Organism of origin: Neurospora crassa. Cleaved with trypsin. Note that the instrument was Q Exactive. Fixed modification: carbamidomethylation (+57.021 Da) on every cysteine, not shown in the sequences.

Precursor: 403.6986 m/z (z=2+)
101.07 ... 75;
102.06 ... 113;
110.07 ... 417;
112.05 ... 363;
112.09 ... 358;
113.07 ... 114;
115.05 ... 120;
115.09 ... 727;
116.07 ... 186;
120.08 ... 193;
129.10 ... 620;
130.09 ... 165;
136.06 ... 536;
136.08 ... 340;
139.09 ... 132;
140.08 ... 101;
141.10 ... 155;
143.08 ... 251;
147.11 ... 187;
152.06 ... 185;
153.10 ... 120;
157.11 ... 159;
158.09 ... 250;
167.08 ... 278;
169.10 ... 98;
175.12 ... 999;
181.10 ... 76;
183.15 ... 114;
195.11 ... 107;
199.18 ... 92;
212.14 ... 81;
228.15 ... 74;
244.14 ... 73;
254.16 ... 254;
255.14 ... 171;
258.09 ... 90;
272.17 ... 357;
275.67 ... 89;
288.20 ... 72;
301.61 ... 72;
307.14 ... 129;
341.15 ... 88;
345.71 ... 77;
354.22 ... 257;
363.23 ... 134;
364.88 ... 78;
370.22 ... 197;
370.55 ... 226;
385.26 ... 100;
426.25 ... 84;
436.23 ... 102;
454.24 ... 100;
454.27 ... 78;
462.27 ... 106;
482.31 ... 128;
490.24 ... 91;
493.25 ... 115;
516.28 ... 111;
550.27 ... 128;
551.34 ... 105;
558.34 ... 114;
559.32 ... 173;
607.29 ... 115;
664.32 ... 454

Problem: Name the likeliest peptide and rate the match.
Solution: AAGGGGGGFR
P(correct): 0.99

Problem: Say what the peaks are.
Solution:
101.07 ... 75 n/a;
102.06 ... 113 n/a;
110.07 ... 417 n/a;
112.05 ... 363 n/a;
112.09 ... 358 immonium R-NH3;
113.07 ... 114 n/a;
115.05 ... 120 n/a;
115.09 ... 727 a2+;
116.07 ... 186 n/a;
120.08 ... 193 immonium F;
129.10 ... 620 n/a;
130.09 ... 165 n/a;
136.06 ... 536 n/a;
136.08 ... 340 n/a;
139.09 ... 132 n/a;
140.08 ... 101 n/a;
141.10 ... 155 n/a;
143.08 ... 251 b2+;
147.11 ... 187 n/a;
152.06 ... 185 n/a;
153.10 ... 120 n/a;
157.11 ... 159 y1-H2O+;
158.09 ... 250 y1-NH3+;
167.08 ... 278 n/a;
169.10 ... 98 n/a;
175.12 ... 999 y1+;
181.10 ... 76 n/a;
183.15 ... 114 n/a;
195.11 ... 107 n/a;
199.18 ... 92 n/a;
212.14 ... 81 n/a;
228.15 ... 74 n/a;
244.14 ... 73 n/a;
254.16 ... 254 n/a;
255.14 ... 171 n/a;
258.09 ... 90 n/a;
272.17 ... 357 n/a;
275.67 ... 89 n/a;
288.20 ... 72 n/a;
301.61 ... 72 n/a;
307.14 ... 129 n/a;
341.15 ... 88 n/a;
345.71 ... 77 n/a;
354.22 ... 257 n/a;
363.23 ... 134 n/a;
364.88 ... 78 n/a;
370.22 ... 197 n/a;
370.55 ... 226 n/a;
385.26 ... 100 n/a;
426.25 ... 84 n/a;
436.23 ... 102 y4+;
454.24 ... 100 n/a;
454.27 ... 78 n/a;
462.27 ... 106 n/a;
482.31 ... 128 n/a;
490.24 ... 91 n/a;
493.25 ... 115 y5+;
516.28 ... 111 n/a;
550.27 ... 128 y6+;
551.34 ... 105 n/a;
558.34 ... 114 n/a;
559.32 ... 173 n/a;
607.29 ... 115 y7+;
664.32 ... 454 y8+